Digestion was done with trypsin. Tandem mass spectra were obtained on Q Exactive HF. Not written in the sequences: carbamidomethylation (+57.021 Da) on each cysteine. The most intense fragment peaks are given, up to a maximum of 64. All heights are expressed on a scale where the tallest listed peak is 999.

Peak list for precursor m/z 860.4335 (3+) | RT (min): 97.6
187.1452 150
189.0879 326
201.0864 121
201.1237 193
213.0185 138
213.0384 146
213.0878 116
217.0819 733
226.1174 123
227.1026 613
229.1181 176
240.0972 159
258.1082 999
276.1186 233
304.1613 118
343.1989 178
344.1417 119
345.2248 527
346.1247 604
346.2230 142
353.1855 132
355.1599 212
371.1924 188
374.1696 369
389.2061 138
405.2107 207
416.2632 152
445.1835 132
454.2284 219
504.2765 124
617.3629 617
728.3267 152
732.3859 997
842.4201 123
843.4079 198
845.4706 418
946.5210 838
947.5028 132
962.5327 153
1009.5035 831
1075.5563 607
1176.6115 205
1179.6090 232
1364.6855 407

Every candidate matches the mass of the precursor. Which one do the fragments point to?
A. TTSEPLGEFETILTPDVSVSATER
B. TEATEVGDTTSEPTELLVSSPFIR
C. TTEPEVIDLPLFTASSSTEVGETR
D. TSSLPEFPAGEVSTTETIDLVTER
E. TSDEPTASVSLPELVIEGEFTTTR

Candidate D. Per candidate, the matched b and y ions number 2 for A, 0 for B, 1 for C, 13 for D and 1 for E.

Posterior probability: 0.99
Annotation: b2 = 189.09, SL internal = 201.12, PAG internal = 226.12, PE internal = 227.10, EV internal = 229.12, b3-H2O = 258.11, b3 = 276.12, y2 = 304.16, PAGE internal = 355.16, b4-H2O = 371.19, PEF internal = 374.17, b4 = 389.21, y3 = 405.21, PAGEV internal = 454.23, y4 = 504.28, y5 = 617.36, y6 = 732.39, y7 = 845.47, y8 = 946.52, y9 = 1075.56, y10 = 1176.61, y12 = 1364.69